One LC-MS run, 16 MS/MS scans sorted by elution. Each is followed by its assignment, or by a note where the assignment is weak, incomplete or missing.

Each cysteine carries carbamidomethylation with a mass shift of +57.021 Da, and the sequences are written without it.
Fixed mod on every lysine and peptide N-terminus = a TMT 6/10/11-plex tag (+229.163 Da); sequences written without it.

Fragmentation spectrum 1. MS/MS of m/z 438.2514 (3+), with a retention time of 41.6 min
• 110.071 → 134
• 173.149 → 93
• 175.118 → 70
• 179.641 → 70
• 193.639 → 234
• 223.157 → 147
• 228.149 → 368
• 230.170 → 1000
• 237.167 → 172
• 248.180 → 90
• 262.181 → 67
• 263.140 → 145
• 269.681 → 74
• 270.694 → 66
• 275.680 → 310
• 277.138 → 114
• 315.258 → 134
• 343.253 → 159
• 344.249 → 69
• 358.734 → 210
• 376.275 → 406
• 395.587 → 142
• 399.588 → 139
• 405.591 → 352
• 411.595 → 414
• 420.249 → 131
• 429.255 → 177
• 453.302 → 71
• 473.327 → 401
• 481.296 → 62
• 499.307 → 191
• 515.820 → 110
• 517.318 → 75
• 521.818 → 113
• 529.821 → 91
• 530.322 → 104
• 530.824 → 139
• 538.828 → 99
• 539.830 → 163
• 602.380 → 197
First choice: RS(+79.97)ISSPK
Match probability: 0.80
Alternative assignments: RSISS(+79.97)PK (confidence 0.15)
These differ only in where the modification sits.
What each peak is, taking the likeliest candidate:
376.275	y1+
473.327	y2+
237.167	y2++
193.639	b1++
277.138	b2++
228.149	b2-H3PO4++
420.249	b6-H3PO4++
405.591	precursor-H3PO4+++
230.170	whole tag

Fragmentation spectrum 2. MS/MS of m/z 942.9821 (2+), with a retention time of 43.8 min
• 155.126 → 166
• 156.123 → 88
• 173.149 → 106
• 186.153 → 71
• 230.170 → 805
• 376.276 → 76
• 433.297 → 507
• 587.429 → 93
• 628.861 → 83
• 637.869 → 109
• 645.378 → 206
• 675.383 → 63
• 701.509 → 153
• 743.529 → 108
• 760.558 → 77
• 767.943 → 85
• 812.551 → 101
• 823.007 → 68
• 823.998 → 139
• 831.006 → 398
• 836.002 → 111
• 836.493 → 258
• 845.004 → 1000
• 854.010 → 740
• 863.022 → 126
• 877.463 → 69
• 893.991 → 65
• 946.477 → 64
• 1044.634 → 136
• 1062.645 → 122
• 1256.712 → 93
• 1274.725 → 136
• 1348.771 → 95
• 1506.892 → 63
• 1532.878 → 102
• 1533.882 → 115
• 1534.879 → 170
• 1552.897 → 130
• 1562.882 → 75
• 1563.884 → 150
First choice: KRS(+79.97)YS(+79.97)PDGK
Match probability: 0.90
Theoretical neutral mass: 1883.9516 Da
Order not shown by the fragments: S3-S5, P6-D7
What each peak is:
376.276	y1+
433.297	y2+
645.378	y4+
587.429	b1+
743.529	b2+
877.463	y6-H3PO4+
812.551	b3-H3PO4+
893.991	precursor-H3PO4++
230.170	whole tag

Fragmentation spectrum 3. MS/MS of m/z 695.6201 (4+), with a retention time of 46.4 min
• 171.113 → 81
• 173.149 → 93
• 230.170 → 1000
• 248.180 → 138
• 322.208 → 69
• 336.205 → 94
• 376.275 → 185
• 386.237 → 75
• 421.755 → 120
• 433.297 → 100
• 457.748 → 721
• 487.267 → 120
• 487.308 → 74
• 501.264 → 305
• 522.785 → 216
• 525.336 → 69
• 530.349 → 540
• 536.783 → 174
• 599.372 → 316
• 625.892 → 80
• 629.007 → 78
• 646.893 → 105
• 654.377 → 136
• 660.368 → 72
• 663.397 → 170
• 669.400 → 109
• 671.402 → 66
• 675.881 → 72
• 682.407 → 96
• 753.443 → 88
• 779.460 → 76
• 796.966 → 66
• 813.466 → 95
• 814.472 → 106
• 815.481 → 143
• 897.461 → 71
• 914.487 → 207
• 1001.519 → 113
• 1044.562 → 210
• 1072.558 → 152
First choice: RVGEQDSAPT(+79.97)QEKPTSPGK
Match probability: 0.55
Alternative assignments: RVGEQDSAPTQEKPTS(+79.97)PGK (confidence 0.35)
These differ only in where the modification sits.
What each peak is, taking the likeliest candidate:
376.275	y1+
433.297	y2+
530.349	y3+
815.481	y6+
671.402	b4+
336.205	b4++
914.487	b6+
457.748	b6++
1001.519	b7+
501.264	b7++
1072.558	b8+
536.783	b8++
599.372	y4-H2O+
525.336	b3-NH3+
654.377	b4-NH3+
897.461	b6-NH3+
1044.562	a8+
487.308	internal EK
230.170	whole tag

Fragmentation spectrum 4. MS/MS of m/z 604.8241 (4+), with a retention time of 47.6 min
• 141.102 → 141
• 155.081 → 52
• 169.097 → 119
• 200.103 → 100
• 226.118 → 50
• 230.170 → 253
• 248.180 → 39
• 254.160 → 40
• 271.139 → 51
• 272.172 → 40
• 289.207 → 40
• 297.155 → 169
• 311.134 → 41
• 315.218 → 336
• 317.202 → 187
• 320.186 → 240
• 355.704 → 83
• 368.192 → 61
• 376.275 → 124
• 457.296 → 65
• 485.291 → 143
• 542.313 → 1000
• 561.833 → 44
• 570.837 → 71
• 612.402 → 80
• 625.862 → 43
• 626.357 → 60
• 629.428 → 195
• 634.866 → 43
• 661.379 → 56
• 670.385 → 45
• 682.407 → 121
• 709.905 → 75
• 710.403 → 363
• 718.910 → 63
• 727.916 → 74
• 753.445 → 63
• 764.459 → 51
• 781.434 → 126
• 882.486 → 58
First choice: SPAGPAATPAQAQAAST(+79.97)PRK
Match probability: 0.80
Alternative assignments: SPAGPAATPAQAQAAS(+79.97)TPRK (confidence 0.15)
These differ only in where the modification sits.
What each peak is, taking the likeliest candidate:
376.275	y1+
629.428	y3+
315.218	y3++
317.202	b1+
485.291	b3+
542.313	b4+
710.403	b6+
781.434	b7+
882.486	b8+
612.402	y3-NH3+
570.837	y9-H3PO4++
634.866	y10-H3PO4++
670.385	y11-H3PO4++
718.910	y12-H3PO4++
289.207	a1+
457.296	a3+
682.407	a6+
753.445	a7+
141.102	internal PA-CO
155.081	internal GP
169.097	internal PA
200.103	internal AQ
226.118	internal PAG
254.160	internal PR
271.139	internal AQA
297.155	internal PAQ
368.192	internal PAQA
230.170	whole tag

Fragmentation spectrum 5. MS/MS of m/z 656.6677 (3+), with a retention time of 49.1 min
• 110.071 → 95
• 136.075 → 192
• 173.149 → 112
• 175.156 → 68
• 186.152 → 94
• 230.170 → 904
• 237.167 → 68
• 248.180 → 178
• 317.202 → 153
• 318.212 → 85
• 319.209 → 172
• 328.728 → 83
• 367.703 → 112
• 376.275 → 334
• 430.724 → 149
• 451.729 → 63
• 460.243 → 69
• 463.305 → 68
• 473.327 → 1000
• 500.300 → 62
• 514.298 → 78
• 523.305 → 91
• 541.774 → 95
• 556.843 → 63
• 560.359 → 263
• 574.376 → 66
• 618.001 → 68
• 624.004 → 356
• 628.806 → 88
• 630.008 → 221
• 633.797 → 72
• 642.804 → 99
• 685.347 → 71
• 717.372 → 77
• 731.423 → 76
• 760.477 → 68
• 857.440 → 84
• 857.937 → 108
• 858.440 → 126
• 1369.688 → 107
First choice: SSSSRGS(+79.97)SYSSIPK
Match probability: 0.90
Theoretical neutral mass: 1966.9767 Da
Order not shown by the fragments: S2-R5, G6-Y9, S10-I12
What each peak is:
376.275	y1+
473.327	y2+
237.167	y2++
760.477	y5+
317.202	b1+
367.703	b5++
717.372	b5-NH3+
430.724	b7-H3PO4++
642.804	b11-H3PO4++
624.004	precursor-H3PO4+++
136.075	immonium Y
230.170	whole tag

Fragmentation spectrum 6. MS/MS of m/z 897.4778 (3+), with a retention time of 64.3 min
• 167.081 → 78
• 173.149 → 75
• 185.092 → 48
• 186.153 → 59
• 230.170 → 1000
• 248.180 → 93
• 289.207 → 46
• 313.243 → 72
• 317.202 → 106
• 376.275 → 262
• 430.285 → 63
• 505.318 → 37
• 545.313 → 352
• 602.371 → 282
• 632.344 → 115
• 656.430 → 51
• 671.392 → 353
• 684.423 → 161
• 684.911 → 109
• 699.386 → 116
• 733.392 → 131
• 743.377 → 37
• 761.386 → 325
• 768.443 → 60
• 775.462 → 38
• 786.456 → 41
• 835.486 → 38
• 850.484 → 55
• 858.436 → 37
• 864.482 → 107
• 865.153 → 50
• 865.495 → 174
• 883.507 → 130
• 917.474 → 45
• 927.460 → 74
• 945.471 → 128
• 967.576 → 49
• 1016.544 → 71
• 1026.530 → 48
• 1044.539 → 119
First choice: SLDSEPSVPSAAKPPS(+79.97)PEK
Match probability: 0.55
Alternative assignments: SLDSEPSVPS(+79.97)AAKPPSPEK (confidence 0.40)
These differ only in where the modification sits.
What each peak is, taking the likeliest candidate:
376.275	y1+
505.318	y2+
602.371	y3+
317.202	b1+
430.285	b2+
545.313	b3+
632.344	b4+
761.386	b5+
858.436	b6+
945.471	b7+
1044.539	b8+
864.482	b13++
671.392	y4-H3PO4+
768.443	y5-H3PO4+
865.495	y6-H3PO4+
743.377	b5-H2O+
927.460	b7-H2O+
1026.530	b8-H2O+
289.207	a1+
733.392	a5+
917.474	a7+
1016.544	a8+
167.081	internal PS-H2O
185.092	internal PS
684.423	internal PSAAK
230.170	whole tag

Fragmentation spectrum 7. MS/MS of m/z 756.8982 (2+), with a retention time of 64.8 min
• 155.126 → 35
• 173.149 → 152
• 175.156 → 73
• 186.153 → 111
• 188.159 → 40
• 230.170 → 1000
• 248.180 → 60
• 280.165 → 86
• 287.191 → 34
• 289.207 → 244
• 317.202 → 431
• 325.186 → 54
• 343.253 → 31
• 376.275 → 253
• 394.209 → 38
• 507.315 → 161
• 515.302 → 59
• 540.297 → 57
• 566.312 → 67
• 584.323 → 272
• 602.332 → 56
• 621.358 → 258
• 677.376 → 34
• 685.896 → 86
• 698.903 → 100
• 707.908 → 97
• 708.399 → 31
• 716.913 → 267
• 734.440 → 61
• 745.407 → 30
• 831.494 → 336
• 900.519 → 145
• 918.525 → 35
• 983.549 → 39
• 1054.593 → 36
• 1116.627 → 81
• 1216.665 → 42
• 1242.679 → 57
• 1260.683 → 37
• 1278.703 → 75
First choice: SPTS(+79.97)PLNMK
Match probability: 0.98
Theoretical neutral mass: 1511.7825 Da
Order not shown by the fragments: P2-T3
What each peak is:
376.275	y1+
507.315	y2+
621.358	y3+
734.440	y4+
831.494	y5+
317.202	b1+
515.302	b3+
900.519	y6-H3PO4+
584.323	b4-H3PO4+
289.207	a1+
707.908	precursor-H3PO4++
325.186	internal PLN
230.170	whole tag

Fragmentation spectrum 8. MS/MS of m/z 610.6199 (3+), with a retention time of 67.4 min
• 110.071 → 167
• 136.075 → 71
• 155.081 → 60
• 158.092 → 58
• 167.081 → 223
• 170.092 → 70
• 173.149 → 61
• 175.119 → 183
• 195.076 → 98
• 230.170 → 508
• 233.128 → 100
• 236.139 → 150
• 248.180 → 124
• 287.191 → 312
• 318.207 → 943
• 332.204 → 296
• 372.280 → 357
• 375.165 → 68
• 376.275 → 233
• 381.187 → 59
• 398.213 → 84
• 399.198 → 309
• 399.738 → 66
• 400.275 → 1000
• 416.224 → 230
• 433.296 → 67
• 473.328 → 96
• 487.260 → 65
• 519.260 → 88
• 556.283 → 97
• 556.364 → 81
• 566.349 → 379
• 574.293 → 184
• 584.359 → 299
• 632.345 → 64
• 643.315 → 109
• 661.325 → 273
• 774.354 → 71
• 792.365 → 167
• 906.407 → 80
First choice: GLPS(+79.97)PYNMSSAPGSR
Match probability: 0.80
Alternative assignments: GLPSPY(+79.97)NMSSAPGSR (confidence 0.15)
These differ only in where the modification sits.
What each peak is, taking the likeliest candidate:
175.119	y1+
416.224	y4+
487.260	y5+
574.293	y6+
661.325	y7+
792.365	y8+
906.407	y9+
287.191	b1+
400.275	b2+
158.092	y1-NH3+
398.213	y4-H2O+
399.198	y4-NH3+
556.283	y6-H2O+
643.315	y7-H2O+
774.354	y8-H2O+
566.349	b4-H3PO4+
372.280	a2+
155.081	internal PG
375.165	internal PYN
136.075	immonium Y
230.170	whole tag

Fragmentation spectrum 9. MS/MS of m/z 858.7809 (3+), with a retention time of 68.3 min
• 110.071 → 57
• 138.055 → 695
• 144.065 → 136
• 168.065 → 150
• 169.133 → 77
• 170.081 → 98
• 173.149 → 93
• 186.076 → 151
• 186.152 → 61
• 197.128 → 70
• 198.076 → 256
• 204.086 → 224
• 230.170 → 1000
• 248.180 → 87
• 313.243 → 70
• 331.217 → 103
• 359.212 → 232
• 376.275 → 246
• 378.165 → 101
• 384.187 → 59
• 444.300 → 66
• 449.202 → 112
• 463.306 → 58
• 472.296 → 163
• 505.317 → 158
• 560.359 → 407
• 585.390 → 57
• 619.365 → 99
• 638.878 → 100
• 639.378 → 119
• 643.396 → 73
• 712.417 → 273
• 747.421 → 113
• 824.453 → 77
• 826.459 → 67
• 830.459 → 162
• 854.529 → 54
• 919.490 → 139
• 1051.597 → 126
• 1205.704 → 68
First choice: ELFQT(+79.97)PGTDKPTTDEK
Match probability: 0.90
Alternative assignments: ELFQTPGT(+79.97)DKPTTDEK (confidence 0.05)
These differ only in where the modification sits.
Theoretical neutral mass: 2573.3235 Da
Order not shown by the fragments: T5-D9, P11-D14
What each peak is, taking the likeliest candidate:
376.275	y1+
505.317	y2+
919.490	y6+
638.878	y7++
359.212	b1+
472.296	b2+
619.365	b3+
747.421	b4+
830.459	b5-H3PO4+
331.217	a1+
444.300	a2+
230.170	whole tag
639.378	y7++ 13C

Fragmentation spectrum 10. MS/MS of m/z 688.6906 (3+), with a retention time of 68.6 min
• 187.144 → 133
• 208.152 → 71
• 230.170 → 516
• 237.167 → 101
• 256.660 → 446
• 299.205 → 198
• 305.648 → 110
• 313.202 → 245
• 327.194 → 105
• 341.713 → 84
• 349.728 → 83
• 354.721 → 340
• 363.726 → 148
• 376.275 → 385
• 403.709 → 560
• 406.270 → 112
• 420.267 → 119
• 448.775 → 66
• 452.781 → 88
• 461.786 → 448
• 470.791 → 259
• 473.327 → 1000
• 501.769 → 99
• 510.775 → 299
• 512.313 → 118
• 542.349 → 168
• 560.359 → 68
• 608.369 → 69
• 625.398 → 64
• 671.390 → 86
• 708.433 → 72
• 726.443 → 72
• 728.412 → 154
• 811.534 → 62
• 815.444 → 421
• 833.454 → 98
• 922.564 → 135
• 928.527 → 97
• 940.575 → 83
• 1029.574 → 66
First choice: RGS(+79.97)LTLTISGES(+79.97)PK
Match probability: 0.85
Alternative assignments: RGS(+79.97)LTLTIS(+79.97)GESPK (confidence 0.10)
These differ only in where the modification sits.
Theoretical neutral mass: 2063.0471 Da
Order not shown by the fragments: R1-S3, L4-S12
What each peak is, taking the likeliest candidate:
376.275	y1+
473.327	y2+
237.167	y2++
305.648	b3++
542.349	y3-H3PO4+
671.390	y4-H3PO4+
728.412	y5-H3PO4+
815.444	y6-H3PO4+
928.527	y7-H3PO4+
1029.574	y8-H3PO4+
512.313	b3-H3PO4+
256.660	b3-H3PO4++
625.398	b4-H3PO4+
313.202	b4-H3PO4++
726.443	b5-H3PO4+
363.726	b5-H3PO4++
403.709	b5-H2O++
420.267	b6-H3PO4++
940.575	b7-H3PO4+
470.791	b7-H3PO4++
510.775	b7-H2O++
230.170	whole tag

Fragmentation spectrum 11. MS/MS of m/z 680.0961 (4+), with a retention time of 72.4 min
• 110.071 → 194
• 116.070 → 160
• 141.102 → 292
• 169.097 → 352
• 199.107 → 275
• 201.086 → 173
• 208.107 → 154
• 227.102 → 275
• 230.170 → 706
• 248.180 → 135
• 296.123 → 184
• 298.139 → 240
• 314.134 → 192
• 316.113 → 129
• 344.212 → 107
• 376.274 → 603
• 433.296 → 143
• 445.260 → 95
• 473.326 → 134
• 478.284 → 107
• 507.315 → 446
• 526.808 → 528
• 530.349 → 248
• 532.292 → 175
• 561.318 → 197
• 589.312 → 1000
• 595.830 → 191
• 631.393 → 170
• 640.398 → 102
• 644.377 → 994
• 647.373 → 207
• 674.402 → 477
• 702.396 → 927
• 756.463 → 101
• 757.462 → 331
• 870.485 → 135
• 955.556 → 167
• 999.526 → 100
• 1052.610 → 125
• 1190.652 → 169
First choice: NTSGLPAEPESVSS(+79.97)PPTLHMK
Match probability: 0.90
Theoretical neutral mass: 2716.3549 Da
Order not shown by the fragments: P6-A7, P9-S14, P16-T17
What each peak is:
376.274	y1+
507.315	y2+
644.377	y3+
757.462	y4+
955.556	y6+
478.284	y6++
1052.610	y7+
526.808	y7++
344.212	b1+
445.260	b2+
532.292	b3+
589.312	b4+
702.396	b5+
870.485	b7+
999.526	b8+
561.318	y8-H3PO4++
674.402	a5+
141.102	internal PA-CO
169.097	internal PA
199.107	internal PT
201.086	internal AE
227.102	internal EP
296.123	internal PES-H2O
298.139	internal PAE
314.134	internal PES
110.071	immonium H
230.170	whole tag

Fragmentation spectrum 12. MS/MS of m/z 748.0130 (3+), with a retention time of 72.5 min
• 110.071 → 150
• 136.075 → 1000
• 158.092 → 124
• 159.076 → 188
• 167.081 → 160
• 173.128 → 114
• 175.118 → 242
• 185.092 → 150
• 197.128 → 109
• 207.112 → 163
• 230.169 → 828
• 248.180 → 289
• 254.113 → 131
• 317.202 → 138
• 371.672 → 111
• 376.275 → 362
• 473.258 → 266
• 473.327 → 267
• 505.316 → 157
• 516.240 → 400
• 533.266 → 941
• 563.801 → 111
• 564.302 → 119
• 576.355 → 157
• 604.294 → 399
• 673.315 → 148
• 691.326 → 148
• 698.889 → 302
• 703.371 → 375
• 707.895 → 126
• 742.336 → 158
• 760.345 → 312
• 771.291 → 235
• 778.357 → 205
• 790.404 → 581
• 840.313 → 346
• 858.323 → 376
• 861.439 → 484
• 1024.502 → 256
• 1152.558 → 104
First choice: SSS(+79.97)MSSLTGAYASGIPSSSR
Match probability: 0.60
Alternative assignments: SS(+79.97)SMSSLTGAYASGIPSSSR (confidence 0.35)
These differ only in where the modification sits.
What each peak is, taking the likeliest candidate:
175.118	y1+
533.266	y5+
703.371	y7+
790.404	y8+
861.439	y9+
1024.502	y10+
1152.558	y12+
317.202	b1+
158.092	y1-NH3+
516.240	y5-NH3+
473.258	b3-H3PO4+
604.294	b4-H3PO4+
691.326	b5-H3PO4+
771.291	b5-H2O+
778.357	b6-H3PO4+
858.323	b6-H2O+
742.336	precursor-NH3+++
159.076	internal TG
167.081	internal PS-H2O
185.092	internal PS
136.075	immonium Y
230.169	whole tag

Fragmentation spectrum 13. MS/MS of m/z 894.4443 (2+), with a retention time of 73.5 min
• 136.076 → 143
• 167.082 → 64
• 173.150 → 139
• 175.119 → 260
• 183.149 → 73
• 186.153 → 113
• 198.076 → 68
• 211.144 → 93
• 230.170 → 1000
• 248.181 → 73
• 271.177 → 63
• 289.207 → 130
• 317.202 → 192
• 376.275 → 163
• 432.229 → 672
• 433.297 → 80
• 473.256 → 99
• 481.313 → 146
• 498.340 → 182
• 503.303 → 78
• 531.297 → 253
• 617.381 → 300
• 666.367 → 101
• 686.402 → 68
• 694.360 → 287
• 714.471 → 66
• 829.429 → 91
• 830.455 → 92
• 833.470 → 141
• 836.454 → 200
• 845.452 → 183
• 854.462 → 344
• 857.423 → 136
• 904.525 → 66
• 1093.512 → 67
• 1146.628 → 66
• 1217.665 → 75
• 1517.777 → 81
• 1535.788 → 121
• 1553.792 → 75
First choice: SSS(+79.97)AGGQGSYVPLLR
Match probability: 0.60
Alternative assignments: SS(+79.97)SAGGQGSYVPLLR (confidence 0.30)
These differ only in where the modification sits.
What each peak is, taking the likeliest candidate:
175.119	y1+
498.340	y4+
904.525	y8+
1146.628	y11+
1217.665	y12+
317.202	b1+
271.177	y2-NH3+
481.313	y4-NH3+
473.256	b3-H3PO4+
1093.512	b10-H3PO4+
289.207	a1+
845.452	precursor-H3PO4++
136.076	immonium Y
230.170	whole tag
Another precursor seems to contribute: SDVYYFS(+79.97)PSGK (2+, m/z 894.44): y1+ 376.275, b2+ 432.229, y2+ 433.297, b3+ 531.297, y4+ 617.381, b4+ 694.360, b5+ 857.423

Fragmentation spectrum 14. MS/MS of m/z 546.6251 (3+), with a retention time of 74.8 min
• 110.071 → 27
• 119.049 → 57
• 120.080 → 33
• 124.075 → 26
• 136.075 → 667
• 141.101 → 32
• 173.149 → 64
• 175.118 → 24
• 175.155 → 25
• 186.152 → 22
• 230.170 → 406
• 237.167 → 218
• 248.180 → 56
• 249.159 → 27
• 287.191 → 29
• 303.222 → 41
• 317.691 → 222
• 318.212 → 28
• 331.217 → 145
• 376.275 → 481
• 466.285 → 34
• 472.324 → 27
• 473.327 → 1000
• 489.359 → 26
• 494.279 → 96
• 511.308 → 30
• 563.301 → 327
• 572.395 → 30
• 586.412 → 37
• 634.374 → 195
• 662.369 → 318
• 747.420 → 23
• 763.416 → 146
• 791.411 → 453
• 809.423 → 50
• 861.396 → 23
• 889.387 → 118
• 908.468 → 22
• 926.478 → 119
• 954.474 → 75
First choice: TYS(+79.97)VEYLPK
Match probability: 0.99
Theoretical neutral mass: 1636.8519 Da
Order not shown by the fragments: S3-E5
What each peak is:
376.275	y1+
473.327	y2+
237.167	y2++
586.412	y3+
331.217	b1+
494.279	b2+
889.387	b5+
563.301	b3-H3PO4+
662.369	b4-H3PO4+
791.411	b5-H3PO4+
954.474	b6-H3PO4+
303.222	a1+
466.285	a2+
861.396	a5+
136.075	immonium Y
230.170	whole tag

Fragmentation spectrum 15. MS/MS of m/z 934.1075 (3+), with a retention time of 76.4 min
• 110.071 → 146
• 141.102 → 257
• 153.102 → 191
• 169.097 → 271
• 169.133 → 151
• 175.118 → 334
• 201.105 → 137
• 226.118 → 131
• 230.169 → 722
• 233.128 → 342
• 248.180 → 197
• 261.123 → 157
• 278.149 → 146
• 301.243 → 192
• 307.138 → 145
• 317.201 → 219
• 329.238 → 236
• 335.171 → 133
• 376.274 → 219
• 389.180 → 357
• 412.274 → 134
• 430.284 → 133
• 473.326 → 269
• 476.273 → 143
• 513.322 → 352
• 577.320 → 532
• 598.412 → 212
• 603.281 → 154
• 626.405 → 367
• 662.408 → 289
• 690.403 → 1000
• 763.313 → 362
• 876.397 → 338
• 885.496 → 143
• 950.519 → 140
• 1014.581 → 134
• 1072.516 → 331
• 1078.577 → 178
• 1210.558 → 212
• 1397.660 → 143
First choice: VM(+15.99)TIPYQPMPASS(+79.97)PVICAGGQDR
Match probability: 0.85
Alternative assignments: VM(+15.99)TIPYQPMPAS(+79.97)SPVICAGGQDR (confidence 0.15)
These differ only in where the modification sits.
Theoretical neutral mass: 2799.2998 Da
Order not shown by the fragments: P5-Y6, P8-S13, P14-V15, A18-D22
What each peak is, taking the likeliest candidate:
175.118	y1+
603.281	y6+
763.313	y7+
876.397	y8+
1072.516	y10+
329.238	b1+
476.273	b2+
577.320	b3+
690.403	b4+
950.519	b6+
1078.577	b7+
412.274	b2-CH4SO+
513.322	b3-CH4SO+
626.405	b4-CH4SO+
1014.581	b7-CH4SO+
301.243	a1+
662.408	a4+
389.180	internal PYQ
230.169	whole tag

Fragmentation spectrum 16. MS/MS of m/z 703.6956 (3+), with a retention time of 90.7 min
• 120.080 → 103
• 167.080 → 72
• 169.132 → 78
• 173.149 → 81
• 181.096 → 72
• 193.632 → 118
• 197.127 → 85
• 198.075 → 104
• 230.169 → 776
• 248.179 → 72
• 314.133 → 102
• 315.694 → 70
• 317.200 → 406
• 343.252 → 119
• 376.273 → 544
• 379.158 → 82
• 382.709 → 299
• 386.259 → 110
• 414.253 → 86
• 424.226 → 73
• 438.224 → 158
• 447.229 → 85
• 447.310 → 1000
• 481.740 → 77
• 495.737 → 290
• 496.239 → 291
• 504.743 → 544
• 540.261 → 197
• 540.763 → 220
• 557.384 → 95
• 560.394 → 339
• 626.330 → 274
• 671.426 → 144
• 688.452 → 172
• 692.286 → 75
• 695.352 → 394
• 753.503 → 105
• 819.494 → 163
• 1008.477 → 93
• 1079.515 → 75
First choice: SPPDS(+79.97)PTDALMQLAK
Match probability: 0.95
Theoretical neutral mass: 2108.0631 Da
Order not shown by the fragments: P3-D4, S5-L10
What each peak is:
376.273	y1+
447.310	y2+
560.394	y3+
688.452	y4+
819.494	y5+
317.200	b1+
414.253	b2+
626.330	b4+
671.426	y4-NH3+
695.352	b5-H3PO4+
1008.477	b8-H3PO4+
1079.515	b9-H3PO4+
386.259	a2+
314.133	internal PTD
230.169	whole tag

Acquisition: The sample was taken from Homo sapiens. The sample: strain: HuCCT1; material: biliary tract cancer cells; extract: IMAC phosphopeptide enrichment. Peptides were produced with trypsin as the protease. The mass spectrometer used for acquisition was Q Exactive.